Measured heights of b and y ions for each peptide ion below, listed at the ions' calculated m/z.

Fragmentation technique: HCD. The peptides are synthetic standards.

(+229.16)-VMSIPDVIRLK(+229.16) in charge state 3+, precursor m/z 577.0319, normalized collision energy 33
329.239[9.09%] (b1)
376.276[9.09%] (y1)
429.310[100.00%] (y5^2+)
460.279[6.06%] (b2)
489.360[12.12%] (y2)
535.350[9.09%] (y7^2+)
547.311[9.09%] (b3)
620.868[9.09%] (b9^2+)
635.408[9.09%] (y9^2+)
660.395[21.22%] (b4)
700.928[30.30%] (y10^2+)
872.475[39.40%] (b6)
971.543[6.06%] (b7)
1069.693[9.09%] (y7)

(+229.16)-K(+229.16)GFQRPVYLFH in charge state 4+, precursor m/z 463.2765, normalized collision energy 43
156.077[100.00%] (y1)
294.218[3.00%] (b1^2+)
303.145[10.00%] (y2)
322.728[6.00%] (b2^2+)
359.231[5.00%] (b5^3+)
391.582[4.00%] (b6^3+)
396.263[14.00%] (b3^2+)
424.604[7.00%] (b7^3+)
460.292[12.00%] (b4^2+)
478.959[8.00%] (b8^3+)
516.654[3.00%] (b9^3+)
538.342[5.00%] (b5^2+)
586.869[2.00%] (b6^2+)
636.403[8.00%] (b7^2+)
717.935[5.00%] (b8^2+)

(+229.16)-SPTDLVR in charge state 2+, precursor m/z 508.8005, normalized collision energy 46
175.119[77.00%] (y1)
274.187[6.00%] (y2)
317.202[29.00%] (b1)
387.271[42.99%] (y3)
502.298[5.00%] (y4)
515.303[6.00%] (b3)
603.346[4.00%] (y5)
630.330[100.00%] (b4)
700.399[10.00%] (y6)
743.414[10.00%] (b5)

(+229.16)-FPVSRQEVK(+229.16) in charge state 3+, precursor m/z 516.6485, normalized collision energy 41
376.276[64.99%] (y1)
377.239[100.00%] (b1)
408.750[13.00%] (b5^2+)
444.777[3.00%] (y5^2+)
472.779[2.00%] (b6^2+)
474.291[11.00%] (b2)
475.344[45.00%] (y2)
488.293[3.00%] (y6^2+)
537.301[14.00%] (b7^2+)
573.360[37.01%] (b3)
586.353[62.99%] (y8^2+)
604.387[26.00%] (y3)
660.392[29.00%] (b4)
732.445[21.00%] (y4)
975.578[2.00%] (y6)
1073.594[2.00%] (b7)
1171.700[5.00%] (y8)

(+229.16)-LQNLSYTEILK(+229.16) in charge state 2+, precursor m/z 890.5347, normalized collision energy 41
343.254[79.98%] (b1)
376.276[100.00%] (y1)
471.313[52.98%] (b2)
489.360[40.99%] (y2)
585.356[68.99%] (b3)
602.444[18.01%] (y3)
698.440[31.01%] (b4)
731.486[12.00%] (y4)
785.472[34.01%] (b5)
832.534[12.00%] (y5)
948.535[15.00%] (b6)
995.597[7.00%] (y6)
1049.583[13.00%] (b7)
1082.630[8.00%] (y7)
1178.625[21.00%] (b8)
1195.714[3.00%] (y8)
1291.710[5.00%] (b9)
1309.756[2.00%] (y9)
1404.794[2.00%] (b10)
1437.815[2.00%] (y10)

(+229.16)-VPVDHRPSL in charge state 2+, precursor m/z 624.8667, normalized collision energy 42
110.071[14.00%] (Imm-H)
219.134[3.00%] (y2)
316.187[9.00%] (y3)
329.239[71.00%] (b1)
389.226[2.00%] (b5^2+)
426.291[3.00%] (b2)
460.751[1.00%] (y8^2+)
467.277[4.00%] (b6^2+)
472.288[6.00%] (y4)
525.360[5.00%] (b3)
609.347[100.00%] (y5)
640.387[43.99%] (b4)
724.374[3.00%] (y6)
777.446[4.00%] (b5)
823.442[1.00%] (y7)
920.495[25.00%] (y8)

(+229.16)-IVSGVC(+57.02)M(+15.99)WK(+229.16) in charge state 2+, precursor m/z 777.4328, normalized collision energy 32
343.254[100.00%] (b1)
376.276[39.99%] (y1)
442.323[54.00%] (b2)
529.355[27.00%] (b3)
562.355[25.00%] (y2)
586.376[23.00%] (b4)
685.445[30.00%] (b5)
709.390[4.00%] (y3)
845.475[23.00%] (b6)
869.421[10.00%] (y4)
968.490[3.00%] (y5)
992.511[6.00%] (b7)
1025.511[9.00%] (y6)
1112.543[15.00%] (y7)
1178.590[3.00%] (b8)
1211.611[20.00%] (y8)

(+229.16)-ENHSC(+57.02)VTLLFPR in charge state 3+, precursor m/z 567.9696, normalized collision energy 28
175.119[10.00%] (y1)
272.172[15.00%] (y2)
305.661[50.98%] (b3^2+)
349.177[45.00%] (b4^2+)
359.213[8.00%] (b1)
419.240[25.00%] (y3)
429.192[56.98%] (b5^2+)
473.256[38.99%] (b2)
478.727[20.00%] (b6^2+)
529.250[18.99%] (b7^2+)
532.324[46.00%] (y4)
585.792[10.00%] (b8^2+)
610.315[26.00%] (b3)
615.327[2.00%] (y10^2+)
642.334[5.00%] (b9^2+)
645.408[41.99%] (y5)
672.348[1.00%] (y11^2+)
697.347[12.00%] (b4)
746.456[100.00%] (y6)
845.524[43.99%] (y7)
857.377[4.00%] (b5)
956.446[2.00%] (b6)
1005.555[39.99%] (y8)
1092.587[21.00%] (y9)

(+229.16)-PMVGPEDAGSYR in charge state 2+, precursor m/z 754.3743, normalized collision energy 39
175.119[32.01%] (y1)
327.223[2.00%] (b1)
338.182[6.00%] (y2)
425.214[2.00%] (y3)
458.263[41.99%] (b2)
482.236[5.00%] (y4)
553.273[100.00%] (y5)
557.332[34.01%] (b3)
614.353[24.00%] (b4)
668.300[10.00%] (y6)
797.342[2.00%] (y7)
840.449[5.00%] (b6)
894.395[6.00%] (y8)
951.417[22.00%] (y9)
955.476[29.00%] (b7)
1026.513[3.00%] (b8)
1050.485[8.00%] (y10)
1083.534[2.00%] (b9)
1170.566[3.00%] (b10)
1181.526[5.00%] (y11)
1333.630[6.00%] (b11)

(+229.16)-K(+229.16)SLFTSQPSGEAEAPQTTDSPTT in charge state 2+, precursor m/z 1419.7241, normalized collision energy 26
318.166[15.00%] (y3)
405.198[7.00%] (y4)
587.428[8.00%] (b1)
621.273[4.00%] (y6)
674.460[2.00%] (b2)
722.320[10.00%] (y7)
787.544[6.00%] (b3)
810.953[2.00%] (b11^2+)
846.472[2.00%] (b12^2+)
850.379[1.00%] (y8)
910.993[7.00%] (b13^2+)
934.613[7.00%] (b4)
946.512[20.00%] (b14^2+)
947.432[100.00%] (y9)
995.038[2.00%] (b15^2+)
1018.469[25.00%] (y10)
1035.660[6.00%] (b5)
1059.068[11.00%] (b16^2+)
1109.591[15.00%] (b17^2+)
1122.692[6.00%] (b6)
1147.511[5.00%] (y11)
1160.115[14.00%] (b18^2+)
1217.629[75.98%] (b19^2+)
1218.548[6.00%] (y12)
1250.751[37.99%] (b7)
1261.145[60.01%] (b20^2+)
1309.671[1.00%] (b21^2+)
1360.195[15.00%] (b22^2+)
1404.613[2.00%] (y14)
1434.836[3.00%] (b9)
1588.697[8.00%] (y16)
1620.900[4.00%] (b11)
1691.937[2.00%] (b12)
1820.979[5.00%] (b13)
1892.017[11.00%] (b14)

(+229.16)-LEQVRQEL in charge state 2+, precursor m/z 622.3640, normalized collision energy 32
132.102[10.00%] (y1)
261.145[3.00%] (y2)
343.254[37.01%] (b1)
389.203[6.00%] (y3)
428.266[66.99%] (b5^2+)
472.297[38.99%] (b2)
492.295[22.00%] (b6^2+)
545.304[8.00%] (y4)
556.817[100.00%] (b7^2+)
600.355[47.00%] (b3)
644.373[7.00%] (y5)
699.424[39.99%] (b4)
772.431[24.00%] (y6)
855.525[5.00%] (b5)
901.474[35.01%] (y7)

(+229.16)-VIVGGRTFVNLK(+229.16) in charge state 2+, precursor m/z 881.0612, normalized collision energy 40
329.239[100.00%] (b1)
376.276[79.98%] (y1)
442.323[79.98%] (b2)
489.360[25.00%] (y2)
541.391[30.00%] (b3)
598.413[14.00%] (b4)
603.403[32.01%] (y3)
610.869[4.00%] (y9^2+)
636.885[11.00%] (b10^2+)
655.434[6.00%] (b5)
660.404[3.00%] (y10^2+)
702.471[16.00%] (y4)
716.945[4.00%] (y11^2+)
811.535[13.00%] (b6)
849.540[12.00%] (y5)
950.587[15.00%] (y6)
1158.720[5.00%] (b9)
1220.731[16.00%] (y9)
1272.763[12.00%] (b10)
1319.800[21.00%] (y10)
1385.847[6.00%] (b11)
1432.884[24.00%] (y11)

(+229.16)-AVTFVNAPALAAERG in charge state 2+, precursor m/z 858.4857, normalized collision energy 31
301.207[100.00%] (b1)
400.276[87.01%] (b2)
501.323[41.99%] (b3)
503.257[7.00%] (y5)
648.392[33.01%] (b4)
708.386[3.00%] (y14^2+)
747.460[22.00%] (b5)
784.431[24.00%] (y8)
855.468[10.00%] (y9)
861.503[18.99%] (b6)
932.540[18.01%] (b7)
969.511[17.00%] (y10)
1068.580[8.00%] (y11)
1316.696[5.00%] (y13)
1415.764[8.00%] (y14)